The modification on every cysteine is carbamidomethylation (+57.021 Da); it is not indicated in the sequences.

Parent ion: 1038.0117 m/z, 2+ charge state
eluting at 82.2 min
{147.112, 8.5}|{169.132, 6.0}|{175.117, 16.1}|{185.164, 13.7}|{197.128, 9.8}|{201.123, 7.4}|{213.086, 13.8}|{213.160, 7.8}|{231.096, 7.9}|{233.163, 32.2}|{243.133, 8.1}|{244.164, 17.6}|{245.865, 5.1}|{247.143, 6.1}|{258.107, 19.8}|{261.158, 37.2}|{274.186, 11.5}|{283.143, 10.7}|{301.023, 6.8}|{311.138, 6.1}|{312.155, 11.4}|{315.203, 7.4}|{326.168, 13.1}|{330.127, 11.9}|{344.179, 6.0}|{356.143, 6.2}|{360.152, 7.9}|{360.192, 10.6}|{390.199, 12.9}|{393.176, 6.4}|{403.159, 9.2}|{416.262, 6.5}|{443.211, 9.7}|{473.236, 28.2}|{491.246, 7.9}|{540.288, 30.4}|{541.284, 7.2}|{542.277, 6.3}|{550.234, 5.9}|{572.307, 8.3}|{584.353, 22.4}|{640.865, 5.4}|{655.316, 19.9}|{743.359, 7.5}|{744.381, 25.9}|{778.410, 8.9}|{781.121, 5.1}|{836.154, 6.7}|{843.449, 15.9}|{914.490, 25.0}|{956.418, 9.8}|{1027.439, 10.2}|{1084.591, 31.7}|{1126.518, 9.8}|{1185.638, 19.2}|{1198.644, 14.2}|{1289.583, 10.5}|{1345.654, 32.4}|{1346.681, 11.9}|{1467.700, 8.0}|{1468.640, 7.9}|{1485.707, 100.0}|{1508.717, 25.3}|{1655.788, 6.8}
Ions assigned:
175.117  y1 +R
274.186  y2 +V
540.288  y4 +HE
655.316  y5 +D
956.418  y7 +WD
1027.439  y8 +A
1126.518  y9 +V
1289.583  y10 +Y
1485.707  y12 +PV
743.359  y12(2+)
261.158  b2 +FL
390.199  b3 +E
491.246  b4 +T
1467.700  y12-H2O
473.236  b4-H2O
572.307  b5-H2O
233.163  a2
326.168  int(LET-H2O)
344.179  int(LET)
360.192  int(PVY)
Proposed peptide: FLETVPVYVAWDDHEVR
Conf.: 0.99
Modifications: none
Calculated monoisotopic mass: 2074.0160 Da
Error: -3.4 ppm
Share of listed intensity explained: 43%
Bonds covered: 12 of 16
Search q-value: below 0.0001
Source protein: Phosphodiesterase/alkaline phosphatase D (NITMOv2_0926, A0A0K2G8U6)
Protein's organism: Nitrospira moscoviensis
Neutral mass: 2074.009 Da
Stretches of unproven order: F1-L2, P6-V7, W11-D12, H14-E15

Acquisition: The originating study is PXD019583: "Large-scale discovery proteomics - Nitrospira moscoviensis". In terms of species, the sample is from Nitrospira moscoviensis. Conditions of this sample: run type: fraction series; strain: M-1; genome: NZ_CP011801.1; material: cells; medium: NOB mineral salts medium with nitrite; setting: membrane bioreactor, steady state; extract: soluble protein fraction, high pH reversed-phase fractionated; fraction: high pH fraction 6. The peptides result from digestion with trypsin. Measured on Q Exactive.